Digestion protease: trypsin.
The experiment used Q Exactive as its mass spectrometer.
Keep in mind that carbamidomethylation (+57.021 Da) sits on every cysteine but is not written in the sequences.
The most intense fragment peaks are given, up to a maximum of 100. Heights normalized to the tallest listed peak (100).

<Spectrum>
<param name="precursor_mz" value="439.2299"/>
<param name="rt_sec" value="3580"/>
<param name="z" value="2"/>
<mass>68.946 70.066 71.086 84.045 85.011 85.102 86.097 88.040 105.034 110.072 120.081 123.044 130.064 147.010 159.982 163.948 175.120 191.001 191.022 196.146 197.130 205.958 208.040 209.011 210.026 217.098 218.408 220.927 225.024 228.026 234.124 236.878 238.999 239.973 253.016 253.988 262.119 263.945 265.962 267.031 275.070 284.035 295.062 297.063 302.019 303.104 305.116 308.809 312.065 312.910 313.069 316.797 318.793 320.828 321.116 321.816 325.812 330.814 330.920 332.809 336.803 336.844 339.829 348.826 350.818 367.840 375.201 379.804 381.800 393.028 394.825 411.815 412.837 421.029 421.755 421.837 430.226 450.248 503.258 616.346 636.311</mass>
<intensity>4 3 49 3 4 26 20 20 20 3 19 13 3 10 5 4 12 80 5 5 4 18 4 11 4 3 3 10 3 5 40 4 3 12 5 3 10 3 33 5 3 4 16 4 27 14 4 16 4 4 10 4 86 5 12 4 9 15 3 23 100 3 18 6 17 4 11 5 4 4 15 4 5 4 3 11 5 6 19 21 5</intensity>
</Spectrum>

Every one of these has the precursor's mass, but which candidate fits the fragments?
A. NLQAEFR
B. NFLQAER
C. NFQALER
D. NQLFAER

B, sequence NFLQAER. Matching the b and y ions to the spectrum gives 1 for A, 5 for B, 3 for C and 3 for D.

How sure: 85%
Annotation: 175.120 = y1+ +R; 616.346 = y5+; 262.119 = b2+ +NF; 375.201 = b3+ +L; 503.258 = b4+ +Q; 234.124 = a2+; 430.226 = p-H2O++; 84.045 = immonium E-H2O; 86.097 = immonium L/I; 120.081 = immonium F